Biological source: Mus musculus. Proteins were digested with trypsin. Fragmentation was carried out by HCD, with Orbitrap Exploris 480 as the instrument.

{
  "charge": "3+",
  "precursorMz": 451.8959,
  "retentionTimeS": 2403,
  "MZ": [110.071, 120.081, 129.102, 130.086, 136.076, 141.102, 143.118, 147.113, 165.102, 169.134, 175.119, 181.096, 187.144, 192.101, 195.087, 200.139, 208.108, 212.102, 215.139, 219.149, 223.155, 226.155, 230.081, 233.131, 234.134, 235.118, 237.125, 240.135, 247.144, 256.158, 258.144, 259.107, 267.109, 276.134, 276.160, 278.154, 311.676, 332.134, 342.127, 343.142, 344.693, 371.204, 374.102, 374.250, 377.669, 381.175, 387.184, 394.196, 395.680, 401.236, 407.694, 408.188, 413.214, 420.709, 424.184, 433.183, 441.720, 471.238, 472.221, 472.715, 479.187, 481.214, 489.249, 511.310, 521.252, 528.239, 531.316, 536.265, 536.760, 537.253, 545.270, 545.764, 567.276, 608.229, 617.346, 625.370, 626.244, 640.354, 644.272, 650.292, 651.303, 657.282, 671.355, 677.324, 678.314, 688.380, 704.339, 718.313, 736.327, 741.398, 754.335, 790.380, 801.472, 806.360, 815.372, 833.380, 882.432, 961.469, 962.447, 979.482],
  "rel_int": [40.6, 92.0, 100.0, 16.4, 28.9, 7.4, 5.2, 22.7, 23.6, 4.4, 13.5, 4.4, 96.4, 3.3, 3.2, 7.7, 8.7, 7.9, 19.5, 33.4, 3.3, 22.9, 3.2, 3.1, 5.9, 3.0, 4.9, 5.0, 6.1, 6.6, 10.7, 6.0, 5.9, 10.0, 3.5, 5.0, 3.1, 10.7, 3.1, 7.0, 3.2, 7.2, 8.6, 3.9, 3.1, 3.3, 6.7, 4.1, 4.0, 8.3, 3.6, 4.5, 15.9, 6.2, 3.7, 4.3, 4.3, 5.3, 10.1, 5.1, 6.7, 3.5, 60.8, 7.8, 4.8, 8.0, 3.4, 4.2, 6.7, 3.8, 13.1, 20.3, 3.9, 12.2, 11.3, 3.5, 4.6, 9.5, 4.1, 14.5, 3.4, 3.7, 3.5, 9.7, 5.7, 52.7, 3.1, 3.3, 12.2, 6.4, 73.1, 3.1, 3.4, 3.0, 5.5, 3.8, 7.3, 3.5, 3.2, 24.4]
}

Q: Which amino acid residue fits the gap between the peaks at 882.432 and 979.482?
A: A gap of 97.050 fits proline (P), residue mass 97.053.

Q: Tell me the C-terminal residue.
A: The residue is lysine (K).

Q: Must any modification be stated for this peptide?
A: None.

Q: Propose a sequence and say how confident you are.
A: VFQPKPEDHEK (firm, 99%)

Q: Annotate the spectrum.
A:
m/z 129.102: y_1-H2O
m/z 120.081: F immonium
m/z 754.335: y_6
m/z 110.071: H immonium
m/z 219.149: a_2
m/z 979.482: y_8
m/z 147.113: y_1
m/z 545.764: y_9-NH3++
m/z 130.086: y_1-NH3
m/z 413.214: y_3
m/z 545.270: y_9-H2O++
m/z 608.229: int(PEDHE)
m/z 736.327: y_6-H2O
m/z 258.144: y_2-H2O
m/z 528.239: y_4
m/z 882.432: y_7
m/z 479.187: int(PEDH)
m/z 247.144: b_2
m/z 471.238: b_8++
m/z 441.720: y_7++
m/z 567.276: int(PKPED)
m/z 657.282: y_5
m/z 961.469: y_8-H2O
m/z 962.447: y_8-NH3
m/z 342.127: int(PED)
m/z 704.339: int(PKPEDH)
m/z 377.669: y_6++
Apparently also in the isolation window: TLAKPNMK, charge 2, m/z 451.76; its peaks: b_2 215.139, y_2 278.154, y_4 489.249, y_5 617.346, b_6 625.370, y_6 688.380